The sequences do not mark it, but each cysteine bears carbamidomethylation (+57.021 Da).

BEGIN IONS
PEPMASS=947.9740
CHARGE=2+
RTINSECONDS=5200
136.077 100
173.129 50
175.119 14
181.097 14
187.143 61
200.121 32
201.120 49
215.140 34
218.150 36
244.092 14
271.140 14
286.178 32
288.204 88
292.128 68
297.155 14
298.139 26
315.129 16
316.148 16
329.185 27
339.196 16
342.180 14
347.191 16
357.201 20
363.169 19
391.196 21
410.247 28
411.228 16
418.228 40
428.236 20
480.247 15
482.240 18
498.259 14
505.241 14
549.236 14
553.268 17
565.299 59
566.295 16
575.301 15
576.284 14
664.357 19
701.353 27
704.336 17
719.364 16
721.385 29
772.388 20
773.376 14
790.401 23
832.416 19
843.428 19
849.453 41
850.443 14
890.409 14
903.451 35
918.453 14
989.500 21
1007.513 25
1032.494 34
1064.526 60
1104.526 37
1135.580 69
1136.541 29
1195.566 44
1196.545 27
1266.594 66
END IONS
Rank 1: SILDSIAYEAQETADLR [near certain]
PTMs: none; Chemical formula: C81H131N21O31; Cleavages seen: 7 of 16; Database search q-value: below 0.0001; Protein: Uncharacterized protein (SP_1145, A0A0H2UQ82); Position in protein: 114-130; Observed mass: 1893.933 Da; Order taken from the database: S1-I6, Q11-D15
Peak assignments:
- 136.077: Imm-Y
- 288.204: y2
- 1266.594: y11
- 173.129: a2
- 1195.566: y10
- 903.451: y8
- 1032.494: y9
- 298.139: LDS-H2O internal
- 832.416: y7
- 316.148: LDS internal
- 498.259: b5-H2O
- 175.119: y1
Further peaks fit a co-eluting peptide: TIAAAQYAAGADIVYQVAGGTGAGVFAEAK, charge 3, m/z 947.82; its peaks: b2 215.140, y2 218.150, b3 286.178, y3 347.191, y4 418.228, y5 565.299, y7 721.385, b11 989.500, y11 1007.513, b12 1104.526, y13 1135.580

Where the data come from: This one is from Streptococcus pneumoniae TIGR4. Experimental condition: strain: TIGR4; material: purified 70S ribosome; genotype: wild type; extract: in-gel trypsin digest, three gel slices. The proteins had been digested by trypsin. Mass spectrometer: Q Exactive HF.